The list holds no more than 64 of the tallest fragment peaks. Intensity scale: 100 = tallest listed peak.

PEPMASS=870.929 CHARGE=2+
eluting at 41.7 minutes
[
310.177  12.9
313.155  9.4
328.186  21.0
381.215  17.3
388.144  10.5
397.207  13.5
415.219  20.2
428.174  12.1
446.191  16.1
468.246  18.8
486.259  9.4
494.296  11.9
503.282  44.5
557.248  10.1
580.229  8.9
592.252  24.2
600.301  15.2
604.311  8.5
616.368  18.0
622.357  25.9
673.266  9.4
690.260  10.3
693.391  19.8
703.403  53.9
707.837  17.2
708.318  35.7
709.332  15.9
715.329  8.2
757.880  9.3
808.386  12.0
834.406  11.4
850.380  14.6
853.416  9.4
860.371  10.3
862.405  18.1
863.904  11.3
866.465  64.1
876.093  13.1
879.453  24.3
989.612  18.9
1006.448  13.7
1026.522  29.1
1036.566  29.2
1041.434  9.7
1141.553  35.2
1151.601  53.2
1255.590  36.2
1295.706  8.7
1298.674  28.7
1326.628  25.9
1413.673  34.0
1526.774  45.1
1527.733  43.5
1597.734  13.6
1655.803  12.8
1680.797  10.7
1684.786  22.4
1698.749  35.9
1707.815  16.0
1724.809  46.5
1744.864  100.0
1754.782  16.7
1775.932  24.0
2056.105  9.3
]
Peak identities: 310.177 y2 +YK, 381.215 y3 +A, 494.296 y4 +L, 622.357 y5 +Q, 693.391 y6 +A, 879.453 y8 +DA, 1026.522 y9 +F, 1141.553 y10 +D, 1255.590 y11 +N, 1326.628 y12 +A, 1413.673 y13 +S, 1526.774 y14 +I, 328.186 b3 +DVI, 415.219 b4 +S, 486.259 b5 +A, 600.301 b6 +N, 715.329 b7 +D, 862.405 b8 +F, 397.207 b4-H2O, 468.246 b5-H2O, 834.406 a8, 388.144 internal SAND
Peptide matches: {"DVISANDFDAAQLAYK": "99%"}
Modified residues: none
Calculated monoisotopic mass: 1739.8366 Da
Explained intensity: 33%
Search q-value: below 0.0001

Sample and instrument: The sample is from Flavobacterium johnsoniae. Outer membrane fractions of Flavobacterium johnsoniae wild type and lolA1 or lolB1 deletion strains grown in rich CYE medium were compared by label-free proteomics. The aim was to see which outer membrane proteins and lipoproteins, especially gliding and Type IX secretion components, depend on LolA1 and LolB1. The digesting enzyme was trypsin. These spectra were measured on timsTOF Pro.